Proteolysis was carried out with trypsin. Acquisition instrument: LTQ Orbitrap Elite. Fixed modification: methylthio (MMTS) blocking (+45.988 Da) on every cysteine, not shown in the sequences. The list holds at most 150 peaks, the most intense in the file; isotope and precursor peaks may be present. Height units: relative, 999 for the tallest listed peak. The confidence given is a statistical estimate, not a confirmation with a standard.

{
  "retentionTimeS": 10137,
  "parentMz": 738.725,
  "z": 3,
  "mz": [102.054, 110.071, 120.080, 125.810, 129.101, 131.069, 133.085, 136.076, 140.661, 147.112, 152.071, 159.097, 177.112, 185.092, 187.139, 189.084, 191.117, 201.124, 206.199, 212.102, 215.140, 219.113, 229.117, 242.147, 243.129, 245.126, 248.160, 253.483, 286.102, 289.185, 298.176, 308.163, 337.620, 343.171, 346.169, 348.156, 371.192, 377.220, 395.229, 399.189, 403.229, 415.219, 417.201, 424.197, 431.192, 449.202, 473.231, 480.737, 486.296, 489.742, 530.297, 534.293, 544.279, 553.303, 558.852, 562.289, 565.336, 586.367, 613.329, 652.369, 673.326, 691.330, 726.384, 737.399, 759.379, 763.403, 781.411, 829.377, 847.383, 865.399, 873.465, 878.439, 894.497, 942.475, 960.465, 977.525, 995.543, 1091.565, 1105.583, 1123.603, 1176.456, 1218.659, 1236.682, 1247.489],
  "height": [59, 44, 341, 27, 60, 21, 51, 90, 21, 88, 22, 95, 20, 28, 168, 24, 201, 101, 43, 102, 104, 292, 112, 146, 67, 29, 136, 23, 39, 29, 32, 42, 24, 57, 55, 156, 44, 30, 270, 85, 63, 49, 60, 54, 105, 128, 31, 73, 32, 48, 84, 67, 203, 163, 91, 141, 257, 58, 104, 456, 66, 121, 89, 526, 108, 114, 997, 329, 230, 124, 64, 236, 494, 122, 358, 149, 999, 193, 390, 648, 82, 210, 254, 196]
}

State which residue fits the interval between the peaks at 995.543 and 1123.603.
The step is 128.060; glutamine (Q) has residue mass 128.059 and matches it.

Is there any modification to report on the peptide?
No.

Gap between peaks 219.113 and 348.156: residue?
The step is 129.043; glutamate (E) has residue mass 129.043 and matches it.

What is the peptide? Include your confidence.
- FAETLESSIIQTIESGLFTK: very high

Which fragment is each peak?
995.543 = y9; 781.411 = y7; 1123.603 = y10; 894.497 = y8; 652.369 = y6; 1105.583 = y10-H2O; 960.465 = b9-H2O; 120.080 = immonium F; 219.113 = b2; 395.229 = y3; 565.336 = y5; 1236.682 = y11; 847.383 = b8-H2O; 544.279 = b5-H2O; 191.117 = a2; 1091.565 = b10; 553.303 = y10-H2O^2+; 348.156 = b3; 977.525 = y9-H2O; 562.289 = b5; 248.160 = y2; 449.202 = b4; 865.399 = b8; 691.330 = b6; 763.403 = y7-H2O; 431.192 = b4-H2O; 215.140 = int TL; 201.124 = int SI; 147.112 = y1; 534.293 = a5; 673.326 = b6-H2O; 129.101 = y1-H2O; 417.201 = int LESS; 102.054 = immonium E; 415.219 = int AETL; 377.220 = y3-H2O

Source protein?
Isocitrate dehydrogenase [NADP] (POCTA_138.1.T0070239, A0A8S1SAP0, Paramecium octaurelia), residues 366 to 385; the same sequence is also encoded elsewhere (other genes: 3).

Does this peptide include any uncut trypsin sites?
Missed cleavages: none.